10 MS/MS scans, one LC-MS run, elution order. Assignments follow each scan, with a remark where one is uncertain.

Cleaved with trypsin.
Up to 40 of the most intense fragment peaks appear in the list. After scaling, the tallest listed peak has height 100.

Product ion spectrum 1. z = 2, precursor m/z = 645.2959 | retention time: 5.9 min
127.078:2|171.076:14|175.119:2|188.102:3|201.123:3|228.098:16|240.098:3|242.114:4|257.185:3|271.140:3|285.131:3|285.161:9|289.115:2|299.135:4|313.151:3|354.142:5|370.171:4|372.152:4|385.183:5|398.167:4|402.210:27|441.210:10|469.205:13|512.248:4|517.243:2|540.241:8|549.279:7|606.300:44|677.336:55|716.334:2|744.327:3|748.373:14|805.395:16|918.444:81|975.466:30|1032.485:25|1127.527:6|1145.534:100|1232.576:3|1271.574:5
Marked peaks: no assignments
Peptide call: unknown

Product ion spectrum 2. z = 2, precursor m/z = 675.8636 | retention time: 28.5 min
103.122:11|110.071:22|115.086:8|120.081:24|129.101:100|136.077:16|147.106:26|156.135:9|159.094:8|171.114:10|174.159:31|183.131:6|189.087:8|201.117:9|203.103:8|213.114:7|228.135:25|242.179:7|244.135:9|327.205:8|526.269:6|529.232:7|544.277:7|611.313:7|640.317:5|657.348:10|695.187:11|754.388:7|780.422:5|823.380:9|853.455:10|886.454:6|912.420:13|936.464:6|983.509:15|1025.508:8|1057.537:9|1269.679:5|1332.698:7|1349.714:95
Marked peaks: 120.081 -> imm. F, 129.101 -> y1-18, 754.388 -> b7, 780.422 -> y7-17, 853.455 -> b8, 983.509 -> b9-17, 1057.537 -> b10
Peptide call: RPEGNSIVFGFK
Conf.: medium, 65%

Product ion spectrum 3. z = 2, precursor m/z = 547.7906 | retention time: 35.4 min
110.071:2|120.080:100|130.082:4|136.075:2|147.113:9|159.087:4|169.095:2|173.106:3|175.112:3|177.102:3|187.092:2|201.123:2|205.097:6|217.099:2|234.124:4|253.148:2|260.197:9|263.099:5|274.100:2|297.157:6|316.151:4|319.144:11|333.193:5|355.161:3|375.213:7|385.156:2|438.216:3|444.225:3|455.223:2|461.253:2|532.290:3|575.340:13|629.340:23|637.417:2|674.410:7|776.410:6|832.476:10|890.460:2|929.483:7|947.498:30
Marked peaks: 120.080 -> imm. F, 147.113 -> y1, 201.123 -> internal TV, 260.197 -> y2, 263.099 -> b2, 316.151 -> internal SID, 575.340 -> y5, 674.410 -> y6, 832.476 -> y8, 947.498 -> y9
Peptide call: FDGTVSIDLK
Conf.: fairly high, 90%

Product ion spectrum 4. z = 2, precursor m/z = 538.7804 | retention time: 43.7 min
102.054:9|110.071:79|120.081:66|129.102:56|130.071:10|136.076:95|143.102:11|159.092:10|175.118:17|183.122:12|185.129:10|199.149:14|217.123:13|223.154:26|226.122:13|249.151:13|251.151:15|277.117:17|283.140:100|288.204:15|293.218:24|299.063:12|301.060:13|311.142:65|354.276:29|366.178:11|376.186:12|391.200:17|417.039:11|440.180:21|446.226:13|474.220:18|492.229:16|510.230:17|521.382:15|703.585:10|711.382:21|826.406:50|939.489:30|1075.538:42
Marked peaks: 102.054 -> imm. E, 110.071 -> imm. H, 120.081 -> imm. F, 175.118 -> y1, 223.154 -> a2, 251.151 -> b2, 288.204 -> y2, 366.178 -> b3, 376.186 -> internal LDF, 711.382 -> y5, 826.406 -> y6, 939.489 -> y7
Peptide call: HLDFFELR
Conf.: fairly high, 85%

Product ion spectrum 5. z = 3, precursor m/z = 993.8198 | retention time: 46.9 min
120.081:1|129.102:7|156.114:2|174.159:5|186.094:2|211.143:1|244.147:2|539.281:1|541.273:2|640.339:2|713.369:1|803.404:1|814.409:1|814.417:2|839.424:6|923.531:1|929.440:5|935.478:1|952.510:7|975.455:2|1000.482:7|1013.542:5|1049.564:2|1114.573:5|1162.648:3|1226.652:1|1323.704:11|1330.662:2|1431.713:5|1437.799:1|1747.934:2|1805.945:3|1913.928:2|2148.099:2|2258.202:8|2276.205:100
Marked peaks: no assignments
Peptide call: not identified

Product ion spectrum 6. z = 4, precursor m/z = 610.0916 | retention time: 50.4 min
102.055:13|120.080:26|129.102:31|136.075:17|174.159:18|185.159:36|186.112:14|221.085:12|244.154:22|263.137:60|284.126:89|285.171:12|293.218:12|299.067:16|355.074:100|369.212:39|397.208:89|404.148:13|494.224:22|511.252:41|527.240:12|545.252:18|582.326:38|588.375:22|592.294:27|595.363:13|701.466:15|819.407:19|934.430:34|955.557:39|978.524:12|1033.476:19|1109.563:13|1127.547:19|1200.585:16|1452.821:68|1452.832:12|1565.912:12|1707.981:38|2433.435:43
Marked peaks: no assignments
Peptide call: no confident match

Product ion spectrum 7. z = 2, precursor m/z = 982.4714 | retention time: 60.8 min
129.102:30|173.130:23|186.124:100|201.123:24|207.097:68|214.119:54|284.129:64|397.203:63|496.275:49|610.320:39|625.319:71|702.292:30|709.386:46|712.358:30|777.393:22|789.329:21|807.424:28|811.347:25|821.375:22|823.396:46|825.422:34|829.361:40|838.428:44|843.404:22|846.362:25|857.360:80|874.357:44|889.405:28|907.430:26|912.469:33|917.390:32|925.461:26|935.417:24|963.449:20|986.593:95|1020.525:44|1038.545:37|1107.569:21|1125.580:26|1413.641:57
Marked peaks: no assignments
Peptide call: not identified

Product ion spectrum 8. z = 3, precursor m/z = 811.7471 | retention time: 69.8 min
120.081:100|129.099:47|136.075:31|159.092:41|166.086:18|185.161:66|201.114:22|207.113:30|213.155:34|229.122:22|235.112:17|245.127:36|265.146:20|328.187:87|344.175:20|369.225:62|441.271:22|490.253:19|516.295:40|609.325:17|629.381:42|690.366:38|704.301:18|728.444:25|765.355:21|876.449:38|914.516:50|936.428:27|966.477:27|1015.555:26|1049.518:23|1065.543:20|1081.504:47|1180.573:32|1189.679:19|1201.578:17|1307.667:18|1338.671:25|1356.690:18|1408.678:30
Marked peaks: no assignments
Peptide call: no confident match

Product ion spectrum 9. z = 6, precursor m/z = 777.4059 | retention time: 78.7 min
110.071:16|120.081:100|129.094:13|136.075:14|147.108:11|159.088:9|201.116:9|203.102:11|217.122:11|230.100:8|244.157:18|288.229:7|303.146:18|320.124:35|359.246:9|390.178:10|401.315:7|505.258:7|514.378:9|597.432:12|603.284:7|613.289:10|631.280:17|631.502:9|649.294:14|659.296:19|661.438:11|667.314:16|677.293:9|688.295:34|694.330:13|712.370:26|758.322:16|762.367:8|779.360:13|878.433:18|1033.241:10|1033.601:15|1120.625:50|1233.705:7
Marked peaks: no assignments
Peptide call: no reliable match

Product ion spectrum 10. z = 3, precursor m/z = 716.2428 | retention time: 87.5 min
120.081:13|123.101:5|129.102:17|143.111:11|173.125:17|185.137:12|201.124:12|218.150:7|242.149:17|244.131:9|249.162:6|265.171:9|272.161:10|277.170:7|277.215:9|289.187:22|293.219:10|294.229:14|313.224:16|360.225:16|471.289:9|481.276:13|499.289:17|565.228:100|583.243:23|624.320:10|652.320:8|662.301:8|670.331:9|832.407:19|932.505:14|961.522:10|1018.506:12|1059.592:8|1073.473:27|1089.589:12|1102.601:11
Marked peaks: no assignments
Peptide call: unidentified